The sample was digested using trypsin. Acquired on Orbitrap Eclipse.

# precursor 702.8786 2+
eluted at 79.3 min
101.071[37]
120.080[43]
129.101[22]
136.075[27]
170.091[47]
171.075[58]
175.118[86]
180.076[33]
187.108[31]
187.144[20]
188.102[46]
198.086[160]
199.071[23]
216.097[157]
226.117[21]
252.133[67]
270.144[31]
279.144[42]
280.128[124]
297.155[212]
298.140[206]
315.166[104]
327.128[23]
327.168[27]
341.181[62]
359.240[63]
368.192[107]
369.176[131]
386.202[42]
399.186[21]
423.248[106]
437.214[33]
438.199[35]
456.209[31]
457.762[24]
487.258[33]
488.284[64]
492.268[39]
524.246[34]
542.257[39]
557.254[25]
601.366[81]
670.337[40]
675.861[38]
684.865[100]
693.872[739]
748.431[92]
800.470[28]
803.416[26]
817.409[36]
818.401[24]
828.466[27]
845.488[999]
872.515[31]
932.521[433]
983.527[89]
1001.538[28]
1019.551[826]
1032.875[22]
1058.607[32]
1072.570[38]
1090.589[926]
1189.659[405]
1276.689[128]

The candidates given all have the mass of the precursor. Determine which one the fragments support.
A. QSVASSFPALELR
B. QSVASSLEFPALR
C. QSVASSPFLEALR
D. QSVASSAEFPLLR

C, namely QSVASSPFLEALR.

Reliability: 99%
Ions assigned: y7 at 845.488 | y10 at 1090.589 | y9 at 1019.551 | precursor-H2O²⁺ at 693.872 | y8 at 932.521 | y11 at 1189.659 | b3-H2O at 297.155 | b3-NH3 at 298.140 | b2-H2O at 198.086 | b2 at 216.097 | b4-NH3 at 369.176 | y12 at 1276.689 | b4-H2O at 368.192 | y7²⁺ at 423.248 | b3 at 315.166 | y6 at 748.431 | y1 at 175.118 | y5 at 601.366 | y4 at 488.284 | y3 at 359.240 | a2 at 188.102 | F immonium at 120.080 | b4 at 386.202 | b6-H2O at 542.257 | y10-H2O at 1072.570 | a1 at 101.071 | int PFLE at 487.258 | b5-NH3 at 456.209 | int SV at 187.108 | y9-H2O at 1001.538 | y7-NH3 at 828.466 | y8-H2O²⁺ at 457.762 | b2-NH3 at 199.071